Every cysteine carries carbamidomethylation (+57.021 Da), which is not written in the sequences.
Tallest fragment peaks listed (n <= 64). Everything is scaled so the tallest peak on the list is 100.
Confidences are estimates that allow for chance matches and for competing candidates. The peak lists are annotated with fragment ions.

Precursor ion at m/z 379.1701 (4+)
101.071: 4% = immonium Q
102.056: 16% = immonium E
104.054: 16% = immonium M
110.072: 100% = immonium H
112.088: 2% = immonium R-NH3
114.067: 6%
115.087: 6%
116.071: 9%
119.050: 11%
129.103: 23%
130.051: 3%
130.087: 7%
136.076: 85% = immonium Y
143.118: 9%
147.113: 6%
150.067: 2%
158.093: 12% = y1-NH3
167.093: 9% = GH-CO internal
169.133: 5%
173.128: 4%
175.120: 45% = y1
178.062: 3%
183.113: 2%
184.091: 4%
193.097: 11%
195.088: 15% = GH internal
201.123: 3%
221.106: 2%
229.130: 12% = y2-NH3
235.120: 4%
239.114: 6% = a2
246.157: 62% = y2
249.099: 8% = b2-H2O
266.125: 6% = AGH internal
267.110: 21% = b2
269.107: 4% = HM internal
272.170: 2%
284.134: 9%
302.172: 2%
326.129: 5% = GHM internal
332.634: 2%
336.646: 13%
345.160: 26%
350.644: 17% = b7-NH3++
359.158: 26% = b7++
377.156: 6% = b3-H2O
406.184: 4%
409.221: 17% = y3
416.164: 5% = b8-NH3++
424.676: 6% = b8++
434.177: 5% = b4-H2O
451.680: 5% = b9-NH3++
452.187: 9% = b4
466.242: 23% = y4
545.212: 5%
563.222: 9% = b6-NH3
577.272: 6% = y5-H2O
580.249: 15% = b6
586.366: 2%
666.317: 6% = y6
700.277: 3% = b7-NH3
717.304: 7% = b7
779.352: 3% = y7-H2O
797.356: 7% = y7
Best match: HEQGAGHMAEGYAR
Confidence: confident
Share of listed intensity explained: 76%
Backbone bonds with an ion: 9 of 13
Protein: Acetolactate synthase (NCU07982, V5INN6)
Taxon: Neurospora crassa
Order taken from the database: H1-E2, Q3-G4, A5-G6, A9-E10

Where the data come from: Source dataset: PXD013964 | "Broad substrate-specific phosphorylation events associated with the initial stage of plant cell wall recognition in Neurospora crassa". Derived from Neurospora crassa. Experimental condition: strain: FGSC 2489; genotype: wild type; medium: Vogel's salts, pre-grown on 2% sucrose; treatment: cellobiose; dose: 0.5%; time: 2 minute. Digestion of the proteins employed trypsin. The data come from Q Exactive.